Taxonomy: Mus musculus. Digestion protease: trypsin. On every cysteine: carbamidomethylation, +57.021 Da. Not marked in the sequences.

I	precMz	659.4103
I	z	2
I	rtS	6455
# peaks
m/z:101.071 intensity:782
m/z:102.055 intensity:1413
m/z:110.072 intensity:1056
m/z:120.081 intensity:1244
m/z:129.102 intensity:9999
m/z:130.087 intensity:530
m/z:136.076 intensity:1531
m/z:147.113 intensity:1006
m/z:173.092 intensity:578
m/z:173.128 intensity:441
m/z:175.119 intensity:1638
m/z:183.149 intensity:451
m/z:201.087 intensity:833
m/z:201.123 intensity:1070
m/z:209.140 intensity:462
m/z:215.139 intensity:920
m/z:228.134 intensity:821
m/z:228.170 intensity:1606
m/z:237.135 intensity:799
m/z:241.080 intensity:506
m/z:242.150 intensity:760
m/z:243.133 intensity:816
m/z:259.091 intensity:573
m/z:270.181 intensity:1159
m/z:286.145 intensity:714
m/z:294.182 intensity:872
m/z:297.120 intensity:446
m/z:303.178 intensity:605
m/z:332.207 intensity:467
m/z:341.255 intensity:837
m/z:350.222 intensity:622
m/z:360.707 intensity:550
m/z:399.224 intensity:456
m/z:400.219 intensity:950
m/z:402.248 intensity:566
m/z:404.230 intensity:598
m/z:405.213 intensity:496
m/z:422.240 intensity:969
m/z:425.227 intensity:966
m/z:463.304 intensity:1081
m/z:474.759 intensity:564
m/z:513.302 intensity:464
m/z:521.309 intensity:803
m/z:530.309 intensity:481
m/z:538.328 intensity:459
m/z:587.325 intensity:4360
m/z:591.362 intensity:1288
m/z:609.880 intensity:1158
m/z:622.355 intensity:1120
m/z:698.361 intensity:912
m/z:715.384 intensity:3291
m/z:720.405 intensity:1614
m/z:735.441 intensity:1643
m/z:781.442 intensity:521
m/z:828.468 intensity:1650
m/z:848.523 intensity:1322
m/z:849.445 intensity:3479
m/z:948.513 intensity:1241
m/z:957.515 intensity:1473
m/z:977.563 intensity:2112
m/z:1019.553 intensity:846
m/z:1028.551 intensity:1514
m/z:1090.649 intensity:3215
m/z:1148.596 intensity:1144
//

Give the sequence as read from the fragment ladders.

At charge 2+, a precursor m/z of 659.4103 gives a neutral mass of 1316.806 Da.

y ladder (C-terminus first), start = water + proton (19.018):
y1 147.113: +128.095 = K
y2 294.182: +147.069 = F
y3 422.240: +128.058 = Q
y4 521.309: +99.069 = V
y5 622.355: +101.046 = T
y6 735.441: +113.086 = L/I
y7 848.523: +113.082 = L/I
y8 977.563: +129.040 = E
y9 1090.649: +113.086 = L/I
Step from the last y ion to MH+: 227.16 = a gap, perhaps K + V

The b ladder begins at 1.007 (a proton) and is read from the N-terminus:
b2 228.170: +227.163 = a gap, perhaps K + V
b3 341.255: +113.085 = L/I

Sequence with mass gaps: <227.163>LELLTVQFK. L = Leu or Ile.

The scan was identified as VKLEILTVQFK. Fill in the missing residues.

227.163: VK, 227.163 by calculation
The whole peptide comes to 1316.807 Da, against 1316.806 measured.

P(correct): 99%
Labelled peaks: y1 147.11 | y2 294.18 | y3 422.24 | y4 521.31 | y5 622.36 | y6 735.44 | y7 848.52 | y8 977.56 | y9 1090.65 | y10++ 609.88 | b2 228.17 | b3 341.26 | y1-H2O 129.10 | y1-NH3 130.09 | y3-H2O 404.23 | y3-NH3 405.21 | imm. Q 101.07 | imm. E 102.06 | imm. F 120.08
Another precursor seems to contribute: HVLLQEEVAELQGQVQR (3+, m/z 659.36): y1 175.12 | b2 237.14 | y2 303.18 | b3 350.22 | y3 402.25 | b4 463.30 | y5 587.33 | b5 591.36 | y6 715.38 | b6 720.41 | y7 828.47 | b7 849.45 | b8 948.51 | y8 957.52 | b9 1019.55 | y9 1028.55 | b10 1148.60